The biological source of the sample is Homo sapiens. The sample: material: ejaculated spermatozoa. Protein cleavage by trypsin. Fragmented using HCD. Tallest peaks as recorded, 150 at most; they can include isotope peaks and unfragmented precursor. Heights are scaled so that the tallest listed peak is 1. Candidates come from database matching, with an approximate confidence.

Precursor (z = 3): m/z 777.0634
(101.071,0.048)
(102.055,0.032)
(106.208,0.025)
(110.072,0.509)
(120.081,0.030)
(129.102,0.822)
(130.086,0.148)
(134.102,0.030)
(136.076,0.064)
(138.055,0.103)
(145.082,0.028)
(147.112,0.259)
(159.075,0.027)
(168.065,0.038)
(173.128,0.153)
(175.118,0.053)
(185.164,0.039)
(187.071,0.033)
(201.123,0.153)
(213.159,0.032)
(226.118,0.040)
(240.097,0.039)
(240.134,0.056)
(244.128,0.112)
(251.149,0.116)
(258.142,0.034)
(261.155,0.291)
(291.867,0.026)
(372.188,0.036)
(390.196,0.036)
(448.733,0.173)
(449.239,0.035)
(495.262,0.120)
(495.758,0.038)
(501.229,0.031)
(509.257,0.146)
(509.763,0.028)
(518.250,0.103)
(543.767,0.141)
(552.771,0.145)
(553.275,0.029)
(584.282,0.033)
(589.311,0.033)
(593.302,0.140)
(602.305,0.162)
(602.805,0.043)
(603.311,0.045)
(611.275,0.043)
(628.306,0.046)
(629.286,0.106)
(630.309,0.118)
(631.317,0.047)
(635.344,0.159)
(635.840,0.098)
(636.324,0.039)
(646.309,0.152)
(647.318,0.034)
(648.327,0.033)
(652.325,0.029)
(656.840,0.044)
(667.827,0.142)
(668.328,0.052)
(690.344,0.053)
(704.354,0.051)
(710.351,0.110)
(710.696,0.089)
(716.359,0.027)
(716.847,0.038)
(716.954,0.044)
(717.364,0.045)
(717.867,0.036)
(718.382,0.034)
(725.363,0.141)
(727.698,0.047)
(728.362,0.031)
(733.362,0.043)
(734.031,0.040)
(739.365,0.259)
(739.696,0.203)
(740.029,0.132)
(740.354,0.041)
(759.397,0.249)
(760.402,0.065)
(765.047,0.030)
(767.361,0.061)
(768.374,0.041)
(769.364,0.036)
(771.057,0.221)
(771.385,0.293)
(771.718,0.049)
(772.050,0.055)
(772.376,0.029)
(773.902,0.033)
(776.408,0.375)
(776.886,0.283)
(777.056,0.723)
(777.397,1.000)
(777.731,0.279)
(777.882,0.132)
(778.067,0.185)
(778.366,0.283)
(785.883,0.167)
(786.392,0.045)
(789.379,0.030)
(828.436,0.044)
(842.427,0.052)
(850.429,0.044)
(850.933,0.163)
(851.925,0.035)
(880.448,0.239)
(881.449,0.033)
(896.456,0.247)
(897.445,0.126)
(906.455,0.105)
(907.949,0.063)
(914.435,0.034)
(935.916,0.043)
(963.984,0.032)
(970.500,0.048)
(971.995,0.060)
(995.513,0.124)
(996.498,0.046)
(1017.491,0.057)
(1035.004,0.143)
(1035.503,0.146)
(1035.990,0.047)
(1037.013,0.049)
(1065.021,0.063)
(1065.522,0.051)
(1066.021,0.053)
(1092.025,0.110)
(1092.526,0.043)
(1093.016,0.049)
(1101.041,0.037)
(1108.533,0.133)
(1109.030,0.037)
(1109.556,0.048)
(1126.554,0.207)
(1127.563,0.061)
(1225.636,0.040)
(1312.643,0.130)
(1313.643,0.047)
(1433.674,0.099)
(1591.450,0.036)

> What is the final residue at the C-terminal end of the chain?
Lysine, written K.

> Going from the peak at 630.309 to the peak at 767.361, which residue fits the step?
They sit 137.052 apart, and that matches histidine (H) (residue mass 137.059).

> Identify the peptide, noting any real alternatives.
* LSGEKDHLHSVMVHLQQENK	99%

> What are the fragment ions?
ion	m/z
imm. Q	101.07
imm. E	102.06
imm. H	110.07
y1-H2O	129.10
y1-NH3	130.09
y1	147.11
GE-CO internal	159.08
a2	173.13
GE internal	187.07
b2	201.12
b3-H2O	240.13
y2-NH3	244.13
HL internal	251.15
b3	258.14
y2	261.16
y3-H2O	372.19
y3	390.20
y7++	448.73
y7++ iso1	449.24
y4-NH3	501.23
b9++	509.26
b9++ iso1	509.76
y4	518.25
b10-H2O++	543.77
b10++	552.77
b10++ iso1	553.28
b11-H2O++	593.30
b11++	602.31
b11++ iso1	602.81
b11++ iso2	603.31
y5-H2O	628.31
y5-NH3	629.29
b6	630.31
b6 iso1	631.32
y5	646.31
y5 iso1	647.32
y11++	656.84
b12++	667.83
b12++ iso1	668.33
y18+++	710.35
y12-H2O++	716.36
y12-NH3++	716.85
b13++	717.36
b13++ iso1	717.87
y12++	725.36
a7	739.37
y6	759.40
y6 iso1	760.40
b7	767.36
precursor-H2O+++	771.06
precursor-H2O+++ iso1	771.39
precursor-H2O+++ iso2	771.72
precursor-H2O+++ iso3	772.05
precursor+++	777.06
precursor+++ iso1	777.40
precursor+++ iso2	777.73
precursor+++ iso3	778.07
b14++	785.88
b15++	842.43
y14++	850.43
b8	880.45
b8 iso1	881.45
y7	896.46
b16-H2O++	897.45
b16++	906.46
y15++	907.95
b17++	970.50
y16++	972.00
y8	995.51
b9	1017.49
b18++	1035.00
b18++ iso1	1035.50
y18++	1065.02
y18++ iso1	1065.52
y18++ iso2	1066.02
b19++	1092.03
b19++ iso1	1092.53
y19++	1108.53
y19++ iso1	1109.03
y9-NH3	1109.56
y9	1126.55
y9 iso1	1127.56
y10	1225.64
y11	1312.64
y11 iso1	1313.64